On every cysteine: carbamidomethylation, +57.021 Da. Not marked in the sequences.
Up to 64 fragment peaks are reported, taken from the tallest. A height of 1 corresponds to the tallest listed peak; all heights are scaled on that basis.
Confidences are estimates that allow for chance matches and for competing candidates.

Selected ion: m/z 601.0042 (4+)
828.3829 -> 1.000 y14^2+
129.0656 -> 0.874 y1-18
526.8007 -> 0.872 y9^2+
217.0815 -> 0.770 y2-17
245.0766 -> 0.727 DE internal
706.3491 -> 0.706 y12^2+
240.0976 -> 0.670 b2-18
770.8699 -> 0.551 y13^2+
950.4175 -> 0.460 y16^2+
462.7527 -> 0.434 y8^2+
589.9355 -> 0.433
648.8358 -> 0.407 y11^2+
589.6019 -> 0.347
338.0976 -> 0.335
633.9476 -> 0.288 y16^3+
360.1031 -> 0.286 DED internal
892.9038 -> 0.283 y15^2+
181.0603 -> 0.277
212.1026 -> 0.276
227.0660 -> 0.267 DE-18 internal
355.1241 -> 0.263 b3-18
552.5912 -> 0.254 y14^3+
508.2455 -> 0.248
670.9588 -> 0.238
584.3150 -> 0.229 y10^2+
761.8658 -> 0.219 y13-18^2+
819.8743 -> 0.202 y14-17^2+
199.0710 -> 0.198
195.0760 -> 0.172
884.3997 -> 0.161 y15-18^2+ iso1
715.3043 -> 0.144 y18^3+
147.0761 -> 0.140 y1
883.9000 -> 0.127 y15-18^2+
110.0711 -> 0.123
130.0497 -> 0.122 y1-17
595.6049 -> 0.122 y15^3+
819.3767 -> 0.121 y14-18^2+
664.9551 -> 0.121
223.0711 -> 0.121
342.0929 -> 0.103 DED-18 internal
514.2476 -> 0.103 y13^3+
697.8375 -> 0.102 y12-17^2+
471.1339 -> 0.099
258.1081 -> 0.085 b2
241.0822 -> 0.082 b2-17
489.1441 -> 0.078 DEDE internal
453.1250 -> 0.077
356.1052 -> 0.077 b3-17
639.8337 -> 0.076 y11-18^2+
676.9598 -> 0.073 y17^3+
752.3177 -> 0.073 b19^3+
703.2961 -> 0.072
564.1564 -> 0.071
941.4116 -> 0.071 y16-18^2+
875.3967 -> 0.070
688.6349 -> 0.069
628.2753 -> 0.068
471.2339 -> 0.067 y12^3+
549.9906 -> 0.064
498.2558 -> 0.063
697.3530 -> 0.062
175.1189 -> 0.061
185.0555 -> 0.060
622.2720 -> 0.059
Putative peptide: EQDEDEDEDEDKPRPSRPSQ
P(correct): 99%
Other contenders: none close
Chemical formula: C94H145N29O45; Calculated mass: 2399.9949 Da; Explained intensity: 76%; Observed mass: 2399.988 Da; Cleavage: one end was not made by the enzyme

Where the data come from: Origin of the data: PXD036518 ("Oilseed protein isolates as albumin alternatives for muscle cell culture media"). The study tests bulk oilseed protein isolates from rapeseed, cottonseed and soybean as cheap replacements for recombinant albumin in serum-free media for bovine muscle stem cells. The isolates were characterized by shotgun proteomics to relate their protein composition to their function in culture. Sample details: organism: Glycine max; material: soybean protein isolate; extract: alkaline extraction, acid precipitation, soluble at pH 7.2, ultrafiltration 3 kDa. Enzyme: trypsin. Fragmentation by HCD; spectra measured on Orbitrap Exploris 480.